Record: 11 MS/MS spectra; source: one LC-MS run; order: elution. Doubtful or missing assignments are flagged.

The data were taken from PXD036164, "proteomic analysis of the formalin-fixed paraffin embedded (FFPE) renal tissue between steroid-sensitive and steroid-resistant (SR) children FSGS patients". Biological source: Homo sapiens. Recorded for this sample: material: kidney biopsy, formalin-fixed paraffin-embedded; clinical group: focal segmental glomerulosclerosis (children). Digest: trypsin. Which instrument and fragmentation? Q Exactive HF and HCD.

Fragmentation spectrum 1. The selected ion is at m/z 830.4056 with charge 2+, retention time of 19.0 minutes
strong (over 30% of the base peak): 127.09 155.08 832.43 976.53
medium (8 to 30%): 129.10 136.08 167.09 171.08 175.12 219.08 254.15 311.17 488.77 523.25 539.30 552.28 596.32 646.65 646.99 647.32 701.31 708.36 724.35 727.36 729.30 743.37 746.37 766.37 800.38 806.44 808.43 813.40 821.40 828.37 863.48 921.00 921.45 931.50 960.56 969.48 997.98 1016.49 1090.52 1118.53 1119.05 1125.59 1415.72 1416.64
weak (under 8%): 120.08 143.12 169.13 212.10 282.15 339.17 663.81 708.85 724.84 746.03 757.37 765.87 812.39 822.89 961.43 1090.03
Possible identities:
  YNEQH(cam)VPGSPFTAR (35%)
Ion assignments:
m/z 175.12: y1
m/z 832.43: y8
m/z 931.50: y9
m/z 1125.59: y10
m/z 729.30: b5
m/z 828.37: b6
m/z 701.31: a5
m/z 800.38: a6
m/z 821.40: p-H2O²⁺
m/z 254.15: VPG internal
m/z 339.17: PGSP internal
m/z 120.08: Imm-F
m/z 136.08: Imm-Y

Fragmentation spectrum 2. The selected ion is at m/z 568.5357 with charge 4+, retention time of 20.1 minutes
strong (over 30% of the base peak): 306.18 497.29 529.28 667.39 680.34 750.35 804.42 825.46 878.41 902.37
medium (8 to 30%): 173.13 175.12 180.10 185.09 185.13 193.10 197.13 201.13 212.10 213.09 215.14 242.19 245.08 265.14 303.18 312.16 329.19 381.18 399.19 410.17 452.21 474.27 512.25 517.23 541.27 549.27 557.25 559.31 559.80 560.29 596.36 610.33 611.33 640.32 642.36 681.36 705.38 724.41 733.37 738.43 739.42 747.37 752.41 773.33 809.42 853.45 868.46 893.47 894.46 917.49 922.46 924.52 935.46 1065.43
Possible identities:
  K(me)GEGYSNPNEGATVEIHLEGR (30%)
  KGE(me)GYSNPNEGATVEIHLEGR (10%)
Ion assignments (first sequence):
m/z 175.12: y1
m/z 474.27: y4
m/z 611.33: y5
m/z 724.41: y6
m/z 853.45: y7
m/z 549.27: b5
m/z 750.35: b7
m/z 312.16: b3-NH3
m/z 185.09: b4-NH3²⁺

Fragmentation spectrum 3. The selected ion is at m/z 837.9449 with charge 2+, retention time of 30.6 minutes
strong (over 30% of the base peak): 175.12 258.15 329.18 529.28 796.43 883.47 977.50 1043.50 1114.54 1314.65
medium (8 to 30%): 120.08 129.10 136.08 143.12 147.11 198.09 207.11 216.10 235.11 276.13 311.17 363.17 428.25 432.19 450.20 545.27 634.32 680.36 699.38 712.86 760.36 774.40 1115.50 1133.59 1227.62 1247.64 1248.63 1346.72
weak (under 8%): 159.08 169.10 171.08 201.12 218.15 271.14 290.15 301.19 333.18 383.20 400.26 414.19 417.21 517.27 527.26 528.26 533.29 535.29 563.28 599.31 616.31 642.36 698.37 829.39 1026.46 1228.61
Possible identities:
  TGVAVNK(fo)PAEFTVDAK (90%)
Ion assignments:
m/z 147.11: y1
m/z 218.15: y2
m/z 333.18: y3
m/z 533.29: y5
m/z 680.36: y6
m/z 977.50: y9
m/z 1133.59: y10
m/z 1247.64: y11
m/z 1346.72: y12
m/z 159.08: b2
m/z 258.15: b3
m/z 329.18: b4
m/z 428.25: b5
m/z 129.10: y1-H2O
m/z 201.12: y2-NH3
m/z 311.17: b4-H2O
m/z 563.28: b11-NH3²⁺
m/z 301.19: a4
m/z 400.26: a5
m/z 120.08: Imm-F

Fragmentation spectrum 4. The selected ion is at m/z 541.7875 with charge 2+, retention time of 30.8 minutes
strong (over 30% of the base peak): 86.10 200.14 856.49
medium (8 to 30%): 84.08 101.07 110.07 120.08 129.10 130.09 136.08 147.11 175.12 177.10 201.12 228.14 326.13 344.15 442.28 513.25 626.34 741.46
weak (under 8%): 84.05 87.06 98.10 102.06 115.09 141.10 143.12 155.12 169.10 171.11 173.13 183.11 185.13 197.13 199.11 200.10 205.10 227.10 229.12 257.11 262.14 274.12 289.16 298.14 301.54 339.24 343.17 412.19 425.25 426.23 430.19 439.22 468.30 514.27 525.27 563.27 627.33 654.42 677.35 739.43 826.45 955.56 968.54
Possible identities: no peptide assigned

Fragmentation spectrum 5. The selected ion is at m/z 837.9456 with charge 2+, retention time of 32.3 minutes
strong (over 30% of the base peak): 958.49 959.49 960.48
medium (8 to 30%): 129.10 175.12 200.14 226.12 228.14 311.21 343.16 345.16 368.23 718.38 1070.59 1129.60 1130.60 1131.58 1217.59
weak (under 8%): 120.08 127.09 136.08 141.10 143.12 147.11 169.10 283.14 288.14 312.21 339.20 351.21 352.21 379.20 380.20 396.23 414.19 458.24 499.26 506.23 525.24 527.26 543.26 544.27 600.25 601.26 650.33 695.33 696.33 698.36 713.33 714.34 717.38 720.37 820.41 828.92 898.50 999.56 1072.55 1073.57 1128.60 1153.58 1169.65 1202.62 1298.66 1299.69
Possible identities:
  NLDYVATSIHE(me)AVTK (80%)
Ion assignments:
m/z 147.11: y1
m/z 898.50: y8
m/z 999.56: y9
m/z 1070.59: y10
m/z 1169.65: y11
m/z 228.14: b2
m/z 343.16: b3
m/z 506.23: b4
m/z 129.10: y1-H2O
m/z 959.49: b9-H2O
m/z 960.48: b9-NH3
m/z 200.14: a2
m/z 136.08: Imm-Y

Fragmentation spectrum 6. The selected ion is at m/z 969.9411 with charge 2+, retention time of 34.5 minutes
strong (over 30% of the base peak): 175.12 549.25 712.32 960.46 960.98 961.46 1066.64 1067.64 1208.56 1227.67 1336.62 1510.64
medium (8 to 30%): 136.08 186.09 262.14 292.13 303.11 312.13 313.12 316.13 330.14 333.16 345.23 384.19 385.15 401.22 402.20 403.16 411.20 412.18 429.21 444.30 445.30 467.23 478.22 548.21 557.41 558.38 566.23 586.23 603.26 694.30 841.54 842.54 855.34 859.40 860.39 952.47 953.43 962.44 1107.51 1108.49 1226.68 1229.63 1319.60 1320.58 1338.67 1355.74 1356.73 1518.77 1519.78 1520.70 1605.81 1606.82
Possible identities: unidentified

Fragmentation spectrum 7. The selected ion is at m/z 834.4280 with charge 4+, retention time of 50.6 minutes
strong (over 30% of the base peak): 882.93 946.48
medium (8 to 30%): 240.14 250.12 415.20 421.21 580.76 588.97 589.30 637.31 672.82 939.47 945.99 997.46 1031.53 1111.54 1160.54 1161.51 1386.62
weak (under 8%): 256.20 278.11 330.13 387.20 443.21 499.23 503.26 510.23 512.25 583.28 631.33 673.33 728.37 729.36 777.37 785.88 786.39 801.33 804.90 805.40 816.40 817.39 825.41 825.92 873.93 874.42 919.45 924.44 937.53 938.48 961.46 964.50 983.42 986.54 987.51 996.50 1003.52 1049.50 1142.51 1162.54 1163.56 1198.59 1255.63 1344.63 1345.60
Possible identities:
  SPEEGAETPVYLALLPPDAEGPHGQFVSEK(me)R (25%)
  SPEEGAETPVYLALLPPDAEGPHGQFVSE(me)KR (10%)
Ion assignments (first sequence):
m/z 728.37: y13²⁺
m/z 785.88: y14²⁺
m/z 882.93: y16²⁺
m/z 939.47: y17²⁺
m/z 1031.53: y19²⁺
m/z 801.33: b8
m/z 1344.63: b13
m/z 777.37: y14-NH3²⁺
m/z 825.41: y15-H2O²⁺
m/z 873.93: y16-H2O²⁺
m/z 874.42: y16-NH3²⁺
m/z 987.51: y18-NH3²⁺
m/z 786.39: y14²⁺ isotope

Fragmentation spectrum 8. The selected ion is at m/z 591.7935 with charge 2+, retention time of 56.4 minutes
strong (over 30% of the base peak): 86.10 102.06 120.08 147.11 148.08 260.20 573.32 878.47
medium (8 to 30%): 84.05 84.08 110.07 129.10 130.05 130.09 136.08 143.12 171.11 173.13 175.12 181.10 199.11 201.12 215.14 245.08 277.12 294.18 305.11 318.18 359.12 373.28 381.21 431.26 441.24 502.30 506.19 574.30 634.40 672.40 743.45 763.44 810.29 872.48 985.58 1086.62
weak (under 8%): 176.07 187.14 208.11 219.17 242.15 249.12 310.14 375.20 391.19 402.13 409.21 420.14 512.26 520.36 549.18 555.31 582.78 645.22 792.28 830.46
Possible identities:
  (fo)-FEDENFILK (85%)
Ion assignments:
m/z 147.11: y1
m/z 260.20: y2
m/z 373.28: y3
m/z 520.36: y4
m/z 634.40: y5
m/z 763.44: y6
m/z 878.47: y7
m/z 176.07: b1
m/z 305.11: b2
m/z 420.14: b3
m/z 549.18: b4
m/z 810.29: b6
m/z 129.10: y1-H2O
m/z 130.09: y1-NH3
m/z 402.13: b3-H2O
m/z 645.22: b5-H2O
m/z 792.28: b6-H2O
m/z 148.08: a1
m/z 277.12: a2
m/z 582.78: p-H2O²⁺
m/z 245.08: ED internal
m/z 359.12: DEN internal
m/z 375.20: NFI internal
m/z 506.19: DENF internal
m/z 84.05: Imm-E-H2O
m/z 84.08: Imm-K-NH3
m/z 86.10: Imm-L/I
m/z 102.06: Imm-E
m/z 120.08: Imm-F

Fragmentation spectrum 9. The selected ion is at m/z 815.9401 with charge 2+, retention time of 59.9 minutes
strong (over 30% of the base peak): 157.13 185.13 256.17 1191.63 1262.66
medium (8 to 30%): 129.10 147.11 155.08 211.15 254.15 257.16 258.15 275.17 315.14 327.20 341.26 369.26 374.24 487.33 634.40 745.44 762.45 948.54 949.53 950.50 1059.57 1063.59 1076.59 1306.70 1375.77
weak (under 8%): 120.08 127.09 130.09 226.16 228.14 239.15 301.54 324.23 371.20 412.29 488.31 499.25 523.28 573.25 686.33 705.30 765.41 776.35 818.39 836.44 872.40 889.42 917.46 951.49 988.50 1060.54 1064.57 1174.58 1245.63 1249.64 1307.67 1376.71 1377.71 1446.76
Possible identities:
  GPVAGWINALE(me)AYQK (65%)
Ion assignments:
m/z 147.11: y1
m/z 275.17: y2
m/z 765.41: y6
m/z 836.44: y7
m/z 950.50: y8
m/z 1063.59: y9
m/z 1249.64: y10
m/z 1306.70: y11
m/z 1377.71: y12
m/z 155.08: b2
m/z 254.15: b3
m/z 129.10: y1-H2O
m/z 130.09: y1-NH3
m/z 258.15: y2-NH3
m/z 523.28: y9-H2O²⁺
m/z 127.09: a2
m/z 226.16: a3

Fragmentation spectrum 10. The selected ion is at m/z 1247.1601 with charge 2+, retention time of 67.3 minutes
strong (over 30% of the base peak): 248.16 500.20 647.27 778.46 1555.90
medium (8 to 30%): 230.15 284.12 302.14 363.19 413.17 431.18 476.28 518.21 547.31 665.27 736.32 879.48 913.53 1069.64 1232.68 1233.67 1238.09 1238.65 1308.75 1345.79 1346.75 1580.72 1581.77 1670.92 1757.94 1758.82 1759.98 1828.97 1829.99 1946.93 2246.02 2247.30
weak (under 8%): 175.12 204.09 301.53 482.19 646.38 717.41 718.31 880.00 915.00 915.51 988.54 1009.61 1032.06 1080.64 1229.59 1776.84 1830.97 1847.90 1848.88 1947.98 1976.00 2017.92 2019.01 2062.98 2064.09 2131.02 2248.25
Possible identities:
  (fo)-TATESFASDPILYRPVAVALDTK (90%)
Ion assignments:
m/z 248.16: y2
m/z 363.19: y3
m/z 476.28: y4
m/z 547.31: y5
m/z 646.38: y6
m/z 717.41: y7
m/z 913.53: y9
m/z 1069.64: y10
m/z 1232.68: y11
m/z 1345.79: y12
m/z 1555.90: y14
m/z 778.46: y14²⁺
m/z 1670.92: y15
m/z 879.48: y16²⁺
m/z 915.00: y17²⁺
m/z 988.54: y18²⁺
m/z 1032.06: y19²⁺
m/z 302.14: b3
m/z 431.18: b4
m/z 518.21: b5
m/z 665.27: b6
m/z 736.32: b7
m/z 1847.90: b17
m/z 230.15: y2-H2O
m/z 284.12: b3-H2O
m/z 413.17: b4-H2O
m/z 500.20: b5-H2O
m/z 647.27: b6-H2O
m/z 718.31: b7-H2O
m/z 1238.65: p-NH3²⁺

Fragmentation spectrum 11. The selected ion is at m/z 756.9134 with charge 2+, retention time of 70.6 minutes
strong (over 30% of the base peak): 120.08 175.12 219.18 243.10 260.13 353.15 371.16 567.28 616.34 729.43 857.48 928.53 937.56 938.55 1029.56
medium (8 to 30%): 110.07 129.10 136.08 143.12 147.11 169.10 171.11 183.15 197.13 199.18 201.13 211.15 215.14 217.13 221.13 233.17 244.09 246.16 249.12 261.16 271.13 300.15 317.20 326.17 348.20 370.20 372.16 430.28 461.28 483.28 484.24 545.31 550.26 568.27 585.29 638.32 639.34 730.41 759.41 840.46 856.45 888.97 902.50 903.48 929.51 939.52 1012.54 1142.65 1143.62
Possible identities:
  (fo)-VDQLTAQLADLAAR (85%)
Ion assignments:
m/z 175.12: y1
m/z 246.16: y2
m/z 317.20: y3
m/z 430.28: y4
m/z 545.31: y5
m/z 616.34: y6
m/z 729.43: y7
m/z 857.48: y8
m/z 928.53: y9
m/z 1029.56: y10
m/z 1142.65: y11
m/z 243.10: b2
m/z 371.16: b3
m/z 484.24: b4
m/z 585.29: b5
m/z 840.46: y8-NH3
m/z 1012.54: y10-NH3
m/z 353.15: b3-H2O
m/z 567.28: b5-H2O
m/z 638.32: b6-H2O
m/z 197.13: LT-H2O internal
m/z 215.14: LT internal
m/z 244.09: DQ internal
m/z 300.15: LAD internal